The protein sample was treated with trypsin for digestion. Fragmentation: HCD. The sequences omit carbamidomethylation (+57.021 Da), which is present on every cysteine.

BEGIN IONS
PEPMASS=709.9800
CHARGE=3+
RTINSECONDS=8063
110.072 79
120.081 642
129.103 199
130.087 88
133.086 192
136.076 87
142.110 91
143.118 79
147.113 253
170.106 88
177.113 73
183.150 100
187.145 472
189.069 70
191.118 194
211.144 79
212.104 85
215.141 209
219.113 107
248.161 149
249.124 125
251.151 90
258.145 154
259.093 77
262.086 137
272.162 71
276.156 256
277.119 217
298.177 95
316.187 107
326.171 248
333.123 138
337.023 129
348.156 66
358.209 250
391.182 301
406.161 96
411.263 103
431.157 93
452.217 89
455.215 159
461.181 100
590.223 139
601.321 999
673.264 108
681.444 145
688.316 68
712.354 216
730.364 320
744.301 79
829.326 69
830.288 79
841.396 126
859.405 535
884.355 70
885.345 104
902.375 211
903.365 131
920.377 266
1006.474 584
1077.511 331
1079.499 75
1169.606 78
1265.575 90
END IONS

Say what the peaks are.
120.081 Imm-F, 129.103 y1-H2O+, 130.087 y1-NH3+, 147.113 y1+, 183.150 int(PI-CO), 189.069 int(GM), 191.118 int(AF-CO), 211.144 int(PI), 219.113 int(AF), 249.124 int(FE-CO), 258.145 y2-H2O+, 259.093 int(EE), 262.086 b2+, 276.156 y2+, 277.119 int(FE), 326.171 int(PID), 333.123 b3+, 348.156 int(AFE), 391.182 y3+, 406.161 int(FEE), 455.215 int(EPID), 461.181 b4+, 590.223 b5+, 601.321 y5+, 673.264 b6-H2O+, 712.354 y6-H2O+, 730.364 y6+, 744.301 b7-H2O+, 841.396 y7-H2O+, 859.405 y7+, 902.375 b9-H2O+, 920.377 b9+, 1006.474 y8+, 1077.511 y9+, 1265.575 y11+

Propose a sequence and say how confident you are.
M[Oxidation]NAQETATGMAFEEPIDEK
Posterior probability: 0.99

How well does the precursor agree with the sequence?
The m/z calculates to 709.9785, so the error is +2.1 ppm.

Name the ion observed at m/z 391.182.
m/z 391.182 = y3+; the last 3 residues (DEK), charge 1+.

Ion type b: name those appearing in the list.
b2, b3, b4, b5 and b9.